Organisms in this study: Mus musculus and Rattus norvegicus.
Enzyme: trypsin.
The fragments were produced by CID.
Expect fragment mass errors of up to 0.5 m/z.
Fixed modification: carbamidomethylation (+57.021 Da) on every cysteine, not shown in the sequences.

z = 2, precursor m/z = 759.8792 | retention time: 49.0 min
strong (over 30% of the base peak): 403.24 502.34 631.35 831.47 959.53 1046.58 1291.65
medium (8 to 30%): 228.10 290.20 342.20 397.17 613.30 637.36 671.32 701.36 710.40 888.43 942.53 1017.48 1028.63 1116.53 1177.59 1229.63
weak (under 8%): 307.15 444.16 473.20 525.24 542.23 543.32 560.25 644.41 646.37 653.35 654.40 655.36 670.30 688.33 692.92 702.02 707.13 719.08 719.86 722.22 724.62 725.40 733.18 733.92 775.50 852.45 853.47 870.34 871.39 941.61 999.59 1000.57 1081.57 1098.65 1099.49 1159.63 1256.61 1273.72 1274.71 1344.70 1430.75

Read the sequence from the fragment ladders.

The precursor, m/z 759.8792 with charge state 2+, has neutral mass 1517.744 Da.

Reading from the C-terminal end, the y series starts at water plus a proton (19.018):
y2 290.20: +271.18 = a gap, perhaps D + R
y3 403.24: +113.04 = L/I
y4 502.34: +99.10 = V
y5 631.35: +129.01 = E
y7 831.47: +200.12 = a gap, perhaps A + E, or L/I + S, or T + V
y8 959.53: +128.06 = K/Q
y9 1046.58: +87.05 = S
y10 1177.59: +131.01 = M
y11 1291.65: +114.06 = N
What is left from the last y ion to MH+: 227.10 = a gap, perhaps A + R, or K/Q + V, or L/I + N

b ions read from the N-terminal end; the starting point is a proton (1.007):
b2 228.10: +227.09 = a gap, perhaps A + R, or K/Q + V, or L/I + N
b3 342.20: +114.10 = N
b4 473.20: +131.00 = M
b5 560.25: +87.05 = S
b6 688.33: +128.08 = K/Q
b7 775.50: +87.17 = S
b8 888.43: +112.93 = L/I
b9 1017.48: +129.05 = E
b10 1116.53: +99.05 = V
b11 1229.63: +113.10 = L/I
b12 1344.70: +115.07 = D
Mass difference, last b ion to MH+ minus H2O: 156.04 = R

That gives <227.09>NMS(K/Q)SLEVLDR; these steps do not settle the rest. Each L may be isoleucine.

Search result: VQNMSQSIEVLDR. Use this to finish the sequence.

VQ weighs 227.127, for the gap of 227.09.
The peptide's calculated mass is 1517.751 Da.

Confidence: 99%
Peaks accounted for: 290.20 is y2, 403.24 is y3, 502.34 is y4, 631.35 is y5, 831.47 is y7, 959.53 is y8, 1046.58 is y9, 1177.59 is y10, 1291.65 is y11, 646.37 is y11(2+), 710.40 is y12(2+), 228.10 is b2, 342.20 is b3, 473.20 is b4, 560.25 is b5, 688.33 is b6, 775.50 is b7, 888.43 is b8, 1017.48 is b9, 1116.53 is b10, 1229.63 is b11, 1344.70 is b12, 613.30 is y5-18, 941.61 is y8-18, 942.53 is y8-17, 1028.63 is y9-18, 1159.63 is y10-18, 1273.72 is y11-18, 1274.71 is y11-17, 637.36 is y11-18(2+), 701.36 is y12-18(2+), 542.23 is b5-18, 670.30 is b6-18, 671.32 is b6-17, 870.34 is b8-18, 999.59 is b9-18, 1000.57 is b9-17, 1098.65 is b10-18, 1099.49 is b10-17